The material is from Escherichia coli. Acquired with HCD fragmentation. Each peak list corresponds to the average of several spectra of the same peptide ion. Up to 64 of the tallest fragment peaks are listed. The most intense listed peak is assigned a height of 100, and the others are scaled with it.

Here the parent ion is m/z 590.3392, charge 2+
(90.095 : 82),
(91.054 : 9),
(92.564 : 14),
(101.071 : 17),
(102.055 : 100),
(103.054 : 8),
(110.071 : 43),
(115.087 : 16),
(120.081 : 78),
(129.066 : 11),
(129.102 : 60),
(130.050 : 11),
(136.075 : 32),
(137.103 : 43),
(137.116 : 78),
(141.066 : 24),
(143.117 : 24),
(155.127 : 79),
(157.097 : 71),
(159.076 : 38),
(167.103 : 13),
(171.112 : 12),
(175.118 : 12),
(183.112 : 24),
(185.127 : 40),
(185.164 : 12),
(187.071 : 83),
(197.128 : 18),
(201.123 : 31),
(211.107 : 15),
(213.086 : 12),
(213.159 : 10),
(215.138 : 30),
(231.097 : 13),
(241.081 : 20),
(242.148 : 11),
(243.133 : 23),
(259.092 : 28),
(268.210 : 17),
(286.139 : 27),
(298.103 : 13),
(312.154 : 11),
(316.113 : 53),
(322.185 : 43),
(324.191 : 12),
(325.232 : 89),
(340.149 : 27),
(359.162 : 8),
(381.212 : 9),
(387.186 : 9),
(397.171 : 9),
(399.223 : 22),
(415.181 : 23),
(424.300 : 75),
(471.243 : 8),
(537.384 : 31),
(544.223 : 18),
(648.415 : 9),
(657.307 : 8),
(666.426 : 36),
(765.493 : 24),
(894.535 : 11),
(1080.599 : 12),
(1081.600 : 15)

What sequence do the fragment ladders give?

The precursor m/z of 590.3392 at charge 2+ translates to a neutral mass of 1178.664 Da.

y series from the C-terminal end, starting value H2O + H+ (19.018):
y1 155.127: +136.109 = K(+8.01)
y2 268.210: +113.083 = L/I
y3 325.232: +57.022 = G
y4 424.300: +99.068 = V
y5 537.384: +113.084 = L/I
y6 666.426: +129.042 = E
y7 765.493: +99.067 = V
y8 894.535: +129.042 = E
y? 1080.599: +186.064 = possibly W, or A + D, or E + G (order not shown)
Going from the last y ion to the whole peptide (MH+): 99.07 = V

We read the b series from the N-terminus, starting from a proton (1.007):
b? 157.097: +156.090 = possibly R, or G + V (order not shown)
b? 286.139: +129.042 = E
b? 415.181: +129.042 = E

The complement of y 1080.599 lies 57.02 from b 157.097: G

This spectrum was matched to VGEEVEIVGIK(+8), which has a computed mass of 1178.664 Da. Note that the steps do not separate L from I.

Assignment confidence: very strong
Annotation: imm E at 102.06; y_3 at 325.23; y_1 at 155.13; y_1-H2O at 137.12; y_4 at 424.30; b_2 at 157.10; a_2 at 129.10; GEE internal at 316.11; y_6 at 666.43; y_5 at 537.38; b_3 at 286.14; y_7 at 765.49; b_4 at 415.18; EIVG internal at 399.22; y_2 at 268.21; y_10+i at 1081.60; GEE-H2O internal at 298.10; y_10 at 1080.60; y_8 at 894.54; y_6-H2O at 648.42; a_4 at 387.19; b_4-H2O at 397.17; EVEI internal at 471.24